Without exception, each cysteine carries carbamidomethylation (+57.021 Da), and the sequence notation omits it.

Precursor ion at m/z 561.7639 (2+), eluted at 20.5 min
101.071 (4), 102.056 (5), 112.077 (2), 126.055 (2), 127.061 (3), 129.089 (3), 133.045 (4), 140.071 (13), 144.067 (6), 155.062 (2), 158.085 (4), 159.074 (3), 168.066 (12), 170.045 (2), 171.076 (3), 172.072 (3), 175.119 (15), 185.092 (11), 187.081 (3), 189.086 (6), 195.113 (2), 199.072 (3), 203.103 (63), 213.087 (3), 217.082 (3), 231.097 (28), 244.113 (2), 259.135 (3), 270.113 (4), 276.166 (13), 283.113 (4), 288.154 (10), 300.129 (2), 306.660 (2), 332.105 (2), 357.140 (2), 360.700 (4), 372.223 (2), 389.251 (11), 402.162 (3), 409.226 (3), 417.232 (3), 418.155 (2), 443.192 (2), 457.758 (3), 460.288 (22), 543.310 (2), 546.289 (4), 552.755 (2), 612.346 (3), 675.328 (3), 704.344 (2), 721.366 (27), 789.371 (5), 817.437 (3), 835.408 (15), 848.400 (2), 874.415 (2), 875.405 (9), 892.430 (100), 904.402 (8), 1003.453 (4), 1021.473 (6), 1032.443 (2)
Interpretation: TEGNCTALTR
Probability correct: 99%
Theoretical neutral mass: 1121.5135 Da
Share of listed intensity explained: 66%
Bond coverage: 8 of 9
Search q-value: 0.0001
Residues whose order the peaks leave open: C5-T6
Explained peaks:
m/z 175.119: y(1)
m/z 276.166: y(2)
m/z 389.251: y(3)
m/z 460.288: y(4)
m/z 721.366: y(6)
m/z 835.408: y(7)
m/z 892.430: y(8)
m/z 1021.473: y(9)
m/z 231.097: b(2)
m/z 402.162: b(4)
m/z 372.223: y(3)-NH3
m/z 704.344: y(6)-NH3
m/z 874.415: y(8)-H2O
m/z 875.405: y(8)-NH3
m/z 1003.453: y(9)-H2O
m/z 213.087: b(2)-H2O
m/z 203.103: a(2)
m/z 552.755: p-H2O 2+
m/z 172.072: int. GN
m/z 332.105: int. GNC
m/z 102.056: imm(E)
Looks chimeric with: DTDNEEEIR, 2+, precursor 560.74. Ions: b(2) 217.082, y(4) 546.289, y(5) 675.328, y(6) 789.371, y(7) 904.402

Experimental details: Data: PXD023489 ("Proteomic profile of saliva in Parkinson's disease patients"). The specimen is from Homo sapiens. The sample: material: saliva. Enzymatic digestion was performed using trypsin. The mass spectrometer was Q Exactive.